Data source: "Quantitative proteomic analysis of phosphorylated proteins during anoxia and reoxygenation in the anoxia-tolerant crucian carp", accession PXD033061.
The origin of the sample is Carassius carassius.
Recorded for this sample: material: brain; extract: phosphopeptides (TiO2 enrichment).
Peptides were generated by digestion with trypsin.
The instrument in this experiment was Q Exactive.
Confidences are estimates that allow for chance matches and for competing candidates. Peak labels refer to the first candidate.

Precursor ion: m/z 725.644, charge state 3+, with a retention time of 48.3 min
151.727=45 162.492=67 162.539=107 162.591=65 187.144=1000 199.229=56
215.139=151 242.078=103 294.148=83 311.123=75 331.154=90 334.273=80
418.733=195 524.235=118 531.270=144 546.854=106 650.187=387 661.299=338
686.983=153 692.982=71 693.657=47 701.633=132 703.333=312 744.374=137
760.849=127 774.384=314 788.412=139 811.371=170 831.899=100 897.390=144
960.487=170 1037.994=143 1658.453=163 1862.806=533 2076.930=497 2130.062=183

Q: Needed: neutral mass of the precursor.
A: 2173.910 Da, obtained as 3 × (m/z − 1.00728).

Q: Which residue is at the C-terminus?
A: K = lysine.

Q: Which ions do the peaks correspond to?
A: 294.148 y2 +M[Oxidation]K, 524.235 y4 +TE, 661.299 y5 +H, 331.154 y5^2+, 774.384 y6 +I, 960.487 y8 +SV, 531.270 y9^2+ +T, 703.333 y12^2+ +TQD, 760.849 y13^2+ +D, 811.371 y14^2+ +T, 897.390 y16^2+ +GD, 215.139 b2 +TL, 1862.806 y17-98, 187.144 a2, 692.982 parent-98^3+

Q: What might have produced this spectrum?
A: TLS[Phospho]GDTDTQDTSVIHTEM[Oxidation]K, probability 98%

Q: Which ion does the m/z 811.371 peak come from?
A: m/z 811.371 is identified as y14^2+, representing the last 14 residues (TDTQDTSVIHTEMK), charge 2+.